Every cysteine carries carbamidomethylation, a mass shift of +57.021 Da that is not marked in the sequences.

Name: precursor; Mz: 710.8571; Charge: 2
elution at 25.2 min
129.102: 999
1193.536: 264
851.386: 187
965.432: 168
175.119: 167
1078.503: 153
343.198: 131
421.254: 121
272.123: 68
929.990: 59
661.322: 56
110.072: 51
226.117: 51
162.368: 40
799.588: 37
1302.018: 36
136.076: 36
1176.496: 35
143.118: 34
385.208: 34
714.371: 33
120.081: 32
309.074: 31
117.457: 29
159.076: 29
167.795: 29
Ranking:
#1 VKDLNGEEDVFR (0.99)
Mods: none; Precursor error: +0.2 ppm; Intensity explained: 45%; Bond coverage: 7 of 11; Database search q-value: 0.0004; Order not shown by the fragments: G6-D9, V10-F11
Peak annotations:
120.081: imm F
175.119: y1
343.198: b3
421.254: y3
661.322: y11++
851.386: y7
965.432: y8
1078.503: y9
1176.496: y10-NH3
1193.536: y10

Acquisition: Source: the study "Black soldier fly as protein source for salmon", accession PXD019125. Sampled organism(s): Salmo salar. Conditions of this sample: material: skin mucus; time: 7 weeks of feeding. Proteolysis: trypsin. The fragmentation method was HCD, and the measurements were made on Q Exactive.